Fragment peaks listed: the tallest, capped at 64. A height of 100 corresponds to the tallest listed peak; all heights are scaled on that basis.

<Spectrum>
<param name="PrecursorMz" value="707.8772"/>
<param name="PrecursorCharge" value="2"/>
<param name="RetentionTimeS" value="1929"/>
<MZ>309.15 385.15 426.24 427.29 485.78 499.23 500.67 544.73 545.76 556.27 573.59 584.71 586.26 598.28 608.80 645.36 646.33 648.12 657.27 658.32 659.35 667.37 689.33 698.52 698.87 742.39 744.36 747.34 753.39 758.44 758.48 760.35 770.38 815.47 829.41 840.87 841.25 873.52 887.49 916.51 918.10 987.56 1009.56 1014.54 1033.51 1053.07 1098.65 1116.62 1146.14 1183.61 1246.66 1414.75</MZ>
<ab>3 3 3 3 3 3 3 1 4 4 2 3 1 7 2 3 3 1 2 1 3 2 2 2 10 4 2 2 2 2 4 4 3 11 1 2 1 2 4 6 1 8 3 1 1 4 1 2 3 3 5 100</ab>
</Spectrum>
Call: PAMGAATGLSAAALGR
Est. probability: 0.99
Mass error: +0.0 ppm | Share of listed intensity explained: 63% | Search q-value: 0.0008 | Protein match: TolA protein (tolA, A0A0H3CD06) | Residues: 163-178 | Organism: Caulobacter vibrioides | Stretches of unproven order: M3-A5, S10-L14, G15-R16
Annotated peaks: 499.23: b6 | 645.36: y7 | 659.35: y15++ | 698.87: precursor-H2O++ | 742.39: a9 | 758.44: y8 | 770.38: b9 | 815.47: y9 | 916.51: y10 | 987.56: y11 | 1183.61: b14 | 1246.66: y14 | 1414.75: precursor

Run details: This one is from Caulobacter vibrioides NA1000. Experimental condition: strain: NA1000; medium: PYE. Digested with trypsin. Instrument | timsTOF Pro.